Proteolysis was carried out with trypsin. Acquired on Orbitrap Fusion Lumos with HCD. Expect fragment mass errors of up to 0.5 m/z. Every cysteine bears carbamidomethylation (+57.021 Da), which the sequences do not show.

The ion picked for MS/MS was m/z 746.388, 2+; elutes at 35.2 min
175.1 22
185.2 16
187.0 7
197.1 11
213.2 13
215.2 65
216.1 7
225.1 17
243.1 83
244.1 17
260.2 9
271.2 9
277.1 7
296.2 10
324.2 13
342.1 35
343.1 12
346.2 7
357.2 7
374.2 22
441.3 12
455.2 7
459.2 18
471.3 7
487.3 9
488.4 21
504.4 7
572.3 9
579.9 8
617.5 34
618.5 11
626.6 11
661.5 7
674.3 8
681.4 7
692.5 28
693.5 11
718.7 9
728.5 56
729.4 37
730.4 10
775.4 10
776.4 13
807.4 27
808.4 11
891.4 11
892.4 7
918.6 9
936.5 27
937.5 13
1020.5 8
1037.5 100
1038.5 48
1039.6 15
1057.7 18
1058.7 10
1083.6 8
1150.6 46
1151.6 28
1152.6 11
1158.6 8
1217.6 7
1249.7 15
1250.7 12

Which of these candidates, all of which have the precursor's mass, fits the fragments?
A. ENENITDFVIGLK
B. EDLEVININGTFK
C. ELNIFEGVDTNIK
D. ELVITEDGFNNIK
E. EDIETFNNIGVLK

Best fit: D

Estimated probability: 99%
Explained peaks: 215.2 (a2), 225.1 (b2-H2O), 243.1 (b2), 260.2 (y2), 324.2 (b3-H2O), 342.1 (b3), 357.2 (y3-NH3), 374.2 (y3), 455.2 (b4), 471.3 (y4-NH3), 488.4 (y4), 617.5 (y5-H2O), 618.5 (y5-H2O iso1), 692.5 (y6), 693.5 (y6 iso1), 807.4 (y7), 808.4 (y7 iso1), 936.5 (y8), 937.5 (y8 iso1), 1020.5 (y9-NH3), 1037.5 (y9), 1038.5 (y9 iso1), 1150.6 (y10), 1151.6 (y10 iso1), 1249.7 (y11), 1250.7 (y11 iso1)